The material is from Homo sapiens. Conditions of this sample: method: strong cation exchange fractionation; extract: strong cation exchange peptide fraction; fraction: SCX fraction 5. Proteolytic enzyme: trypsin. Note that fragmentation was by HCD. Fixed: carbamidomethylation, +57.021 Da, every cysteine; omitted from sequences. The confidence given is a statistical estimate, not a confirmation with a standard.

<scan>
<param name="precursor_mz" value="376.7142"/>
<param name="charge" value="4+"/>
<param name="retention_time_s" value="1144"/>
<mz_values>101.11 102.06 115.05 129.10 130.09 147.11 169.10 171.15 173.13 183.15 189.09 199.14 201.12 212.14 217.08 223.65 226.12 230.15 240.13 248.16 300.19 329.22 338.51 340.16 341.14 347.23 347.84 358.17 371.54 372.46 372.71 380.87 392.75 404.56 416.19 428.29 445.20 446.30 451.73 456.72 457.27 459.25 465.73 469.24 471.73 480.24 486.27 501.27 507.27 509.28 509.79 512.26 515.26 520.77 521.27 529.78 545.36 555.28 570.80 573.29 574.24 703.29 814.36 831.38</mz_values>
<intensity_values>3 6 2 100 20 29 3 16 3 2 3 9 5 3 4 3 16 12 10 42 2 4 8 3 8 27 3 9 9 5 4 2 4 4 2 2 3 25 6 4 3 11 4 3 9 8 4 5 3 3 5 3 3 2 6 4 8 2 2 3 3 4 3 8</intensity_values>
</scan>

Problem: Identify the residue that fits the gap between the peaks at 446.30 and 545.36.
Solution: Taking the difference yields 99.06, in agreement with valine (V), residue mass 99.07.

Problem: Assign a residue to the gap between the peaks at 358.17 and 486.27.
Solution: A difference of 128.10 is observed; it matches lysine (K), residue mass 128.09.

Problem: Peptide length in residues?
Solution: Residues: 14.

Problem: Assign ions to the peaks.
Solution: 101.11 [a1+]; 102.06 [immonium E]; 115.05 [internal GG]; 129.10 [y1-H2O+]; 130.09 [y1-NH3+]; 147.11 [y1+]; 169.10 [b2-NH3+]; 171.15 [internal VV-CO]; 173.13 [internal VT-CO]; 189.09 [internal SE-CO]; 199.14 [internal VV]; 201.12 [internal VT]; 217.08 [internal SE]; 223.65 [y4++]; 226.12 [b3-NH3+]; 230.15 [y2-H2O+]; 248.16 [y2+]; 300.19 [internal VVT]; 329.22 [y3-H2O+]; 340.16 [b4-H2O+]; 341.14 [b4-NH3+]; 347.23 [y3+]; 358.17 [b4+]; 372.46 [precursor-NH3++++]; 372.71 [precursor-NH3++++ 13C]; 392.75 [y7-H2O++]; 416.19 [b8++]; 428.29 [y4-H2O+]; 446.30 [y4+]; 457.27 [y8-H2O++]; 459.25 [y13+++]; 469.24 [b5-NH3+]; 471.73 [b9-NH3++]; 480.24 [b9++]; 486.27 [b5+]; 509.79 [y9++]; 520.77 [b10-H2O++]; 521.27 [b10-NH3++]; 529.78 [b10++]; 545.36 [y5+]; 570.80 [b11-NH3++]; 814.36 [b8-NH3+]; 831.38 [b8+]

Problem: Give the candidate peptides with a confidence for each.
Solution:
1. KGGDKSEEKVVVTK [99%]

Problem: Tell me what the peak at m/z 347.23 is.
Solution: The peak at m/z 347.23 comes from y3+, that is, the last 3 residues (VTK), charge 1+.

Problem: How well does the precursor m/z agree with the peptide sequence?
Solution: Theoretical m/z 376.7149; mass error -1.8 ppm.

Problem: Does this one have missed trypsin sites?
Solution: 3, on the C-terminal side of K1, K5 and K9.